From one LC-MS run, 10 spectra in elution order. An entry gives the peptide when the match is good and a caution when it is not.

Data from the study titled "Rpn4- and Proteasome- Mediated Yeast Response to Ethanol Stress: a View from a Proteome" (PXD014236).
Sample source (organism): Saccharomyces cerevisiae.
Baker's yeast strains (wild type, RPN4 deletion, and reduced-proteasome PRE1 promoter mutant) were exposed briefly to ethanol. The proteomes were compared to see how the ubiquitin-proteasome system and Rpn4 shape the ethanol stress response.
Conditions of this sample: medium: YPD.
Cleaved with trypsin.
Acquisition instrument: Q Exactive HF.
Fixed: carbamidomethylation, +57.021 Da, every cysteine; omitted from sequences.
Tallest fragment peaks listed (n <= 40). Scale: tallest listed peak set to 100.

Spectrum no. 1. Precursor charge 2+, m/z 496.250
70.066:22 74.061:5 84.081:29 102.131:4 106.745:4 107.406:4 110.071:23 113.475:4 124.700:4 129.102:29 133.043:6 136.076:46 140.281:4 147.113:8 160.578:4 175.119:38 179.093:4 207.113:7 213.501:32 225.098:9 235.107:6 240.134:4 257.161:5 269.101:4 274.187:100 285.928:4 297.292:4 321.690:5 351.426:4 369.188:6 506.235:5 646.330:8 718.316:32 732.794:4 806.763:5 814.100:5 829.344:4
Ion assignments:
- imm P, 70.066
- imm Y, 136.076
- y1, 175.119
- a2, 207.113
- b2, 235.107
- y2-NH3, 257.161
- y2, 274.187
- y5²⁺, 321.690
- DRP internal, 369.188
- b4, 506.235
- b6, 718.316
Candidates, best first: {"YADRPDVR": 0.80}

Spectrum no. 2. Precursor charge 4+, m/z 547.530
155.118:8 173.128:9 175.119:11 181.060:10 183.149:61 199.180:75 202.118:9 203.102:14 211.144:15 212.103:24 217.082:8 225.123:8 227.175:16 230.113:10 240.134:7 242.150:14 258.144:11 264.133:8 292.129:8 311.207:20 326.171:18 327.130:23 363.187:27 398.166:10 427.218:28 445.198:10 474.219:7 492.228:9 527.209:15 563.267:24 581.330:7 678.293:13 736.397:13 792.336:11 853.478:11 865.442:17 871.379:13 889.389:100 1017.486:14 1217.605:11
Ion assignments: -
Candidates, best first: no confident match

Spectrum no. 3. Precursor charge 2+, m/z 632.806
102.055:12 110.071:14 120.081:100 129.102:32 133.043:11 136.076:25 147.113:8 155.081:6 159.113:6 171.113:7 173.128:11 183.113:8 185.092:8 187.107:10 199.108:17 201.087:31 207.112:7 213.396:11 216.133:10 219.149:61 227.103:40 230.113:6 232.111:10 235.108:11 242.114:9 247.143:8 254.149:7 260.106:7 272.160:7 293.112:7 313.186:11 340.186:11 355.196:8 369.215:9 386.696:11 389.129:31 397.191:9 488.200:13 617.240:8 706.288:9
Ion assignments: -
Candidates, best first: unknown

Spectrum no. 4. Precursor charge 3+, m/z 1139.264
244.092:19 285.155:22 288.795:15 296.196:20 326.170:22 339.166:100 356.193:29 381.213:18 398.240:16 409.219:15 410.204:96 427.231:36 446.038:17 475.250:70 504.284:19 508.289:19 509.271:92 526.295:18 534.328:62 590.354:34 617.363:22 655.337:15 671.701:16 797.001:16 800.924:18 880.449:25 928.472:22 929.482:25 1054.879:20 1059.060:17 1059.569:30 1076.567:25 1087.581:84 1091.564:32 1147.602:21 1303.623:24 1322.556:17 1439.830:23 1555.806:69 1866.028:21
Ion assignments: -
Candidates, best first: unknown

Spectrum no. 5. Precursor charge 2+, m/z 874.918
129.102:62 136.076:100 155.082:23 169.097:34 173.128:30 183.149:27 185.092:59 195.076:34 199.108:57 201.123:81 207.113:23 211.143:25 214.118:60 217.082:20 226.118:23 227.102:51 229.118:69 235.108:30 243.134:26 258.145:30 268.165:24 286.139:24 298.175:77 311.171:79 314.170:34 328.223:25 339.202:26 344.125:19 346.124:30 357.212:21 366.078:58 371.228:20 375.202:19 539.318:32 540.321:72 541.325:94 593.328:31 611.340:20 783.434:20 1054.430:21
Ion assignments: -
Candidates, best first: no confident match

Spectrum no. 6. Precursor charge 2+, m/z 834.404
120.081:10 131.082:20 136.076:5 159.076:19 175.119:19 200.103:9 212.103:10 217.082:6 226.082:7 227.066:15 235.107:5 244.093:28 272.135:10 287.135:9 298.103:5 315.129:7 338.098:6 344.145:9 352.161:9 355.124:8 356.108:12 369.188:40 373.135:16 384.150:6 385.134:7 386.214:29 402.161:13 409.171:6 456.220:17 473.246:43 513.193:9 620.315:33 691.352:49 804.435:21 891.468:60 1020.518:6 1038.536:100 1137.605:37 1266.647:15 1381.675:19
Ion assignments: -
Candidates, best first: unknown

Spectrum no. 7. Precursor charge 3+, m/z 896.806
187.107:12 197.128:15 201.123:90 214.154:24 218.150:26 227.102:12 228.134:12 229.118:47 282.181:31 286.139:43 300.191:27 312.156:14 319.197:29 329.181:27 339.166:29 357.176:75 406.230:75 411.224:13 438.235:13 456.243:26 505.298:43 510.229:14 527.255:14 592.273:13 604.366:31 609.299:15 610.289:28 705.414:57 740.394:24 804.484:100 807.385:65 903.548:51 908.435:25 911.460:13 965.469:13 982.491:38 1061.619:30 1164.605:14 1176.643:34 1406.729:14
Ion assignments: -
Candidates, best first: no reliable match

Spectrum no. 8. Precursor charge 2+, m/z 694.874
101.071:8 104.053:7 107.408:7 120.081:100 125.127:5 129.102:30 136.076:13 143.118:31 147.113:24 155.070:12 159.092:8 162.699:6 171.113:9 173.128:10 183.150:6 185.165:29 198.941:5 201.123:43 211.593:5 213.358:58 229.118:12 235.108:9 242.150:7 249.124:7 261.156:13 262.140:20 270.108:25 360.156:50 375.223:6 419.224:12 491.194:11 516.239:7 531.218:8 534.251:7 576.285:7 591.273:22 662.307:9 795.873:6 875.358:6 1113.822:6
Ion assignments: -
Candidates, best first: none found

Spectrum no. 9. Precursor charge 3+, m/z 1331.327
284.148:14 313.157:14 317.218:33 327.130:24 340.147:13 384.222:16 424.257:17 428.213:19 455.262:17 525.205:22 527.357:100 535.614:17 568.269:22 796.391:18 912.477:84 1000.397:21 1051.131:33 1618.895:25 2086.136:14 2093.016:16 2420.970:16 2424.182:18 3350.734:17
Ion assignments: -
Candidates, best first: unknown

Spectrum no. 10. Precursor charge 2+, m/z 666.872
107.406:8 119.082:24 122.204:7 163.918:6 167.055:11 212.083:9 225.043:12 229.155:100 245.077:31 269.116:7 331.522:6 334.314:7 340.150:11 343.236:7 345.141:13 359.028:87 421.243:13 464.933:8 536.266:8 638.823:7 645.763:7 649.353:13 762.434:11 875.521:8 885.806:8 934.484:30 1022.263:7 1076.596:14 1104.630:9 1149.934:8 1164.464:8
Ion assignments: -
Candidates, best first: no confident match